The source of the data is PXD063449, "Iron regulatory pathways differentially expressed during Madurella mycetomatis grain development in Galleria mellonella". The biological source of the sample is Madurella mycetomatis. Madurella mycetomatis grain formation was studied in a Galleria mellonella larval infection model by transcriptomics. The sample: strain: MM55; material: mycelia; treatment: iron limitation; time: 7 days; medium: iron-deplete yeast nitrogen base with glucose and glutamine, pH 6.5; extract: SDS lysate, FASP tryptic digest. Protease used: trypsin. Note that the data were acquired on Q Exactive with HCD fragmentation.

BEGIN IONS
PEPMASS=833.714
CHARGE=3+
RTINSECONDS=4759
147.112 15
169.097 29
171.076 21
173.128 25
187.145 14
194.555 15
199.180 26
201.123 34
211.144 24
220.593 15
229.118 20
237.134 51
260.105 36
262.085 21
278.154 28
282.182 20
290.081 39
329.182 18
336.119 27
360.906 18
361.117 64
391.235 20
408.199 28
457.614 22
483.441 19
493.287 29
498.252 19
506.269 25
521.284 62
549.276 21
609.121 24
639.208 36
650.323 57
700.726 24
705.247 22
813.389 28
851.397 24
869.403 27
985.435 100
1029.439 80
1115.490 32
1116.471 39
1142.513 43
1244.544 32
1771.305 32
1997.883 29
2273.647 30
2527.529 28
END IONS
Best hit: VHNGIEYGDMQLIC(+57.02)EAYDIMK
Match probability: 0.99
Mods: carbamidomethylation on C14 | Explained intensity: 62% | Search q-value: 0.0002 | Taxon: Madurella mycetomatis | Neutral mass: 2498.120 Da | Residues the ladder does not order: V1-H2, N3-G4, G8-D9, E15-Y17
Annotated peaks: 147.11: y1; 201.12: DI-CO internal; 229.12: DI internal; 237.13: b2; 260.11: MQ internal; 262.09: C(+57.02)E-CO internal; 278.15: y2; 290.08: C(+57.02)E internal; 336.12: YGD internal; 361.12: C(+57.02)EA internal; 391.24: y3; 408.20: b4; 493.29: a5; 506.27: y4; 521.28: b5; 650.32: b6; 813.39: b7; 851.40: y7-H2O; 869.40: y7; 985.44: b9; 1029.44: y8; 1116.47: b10; 1142.51: y9; 1244.54: b11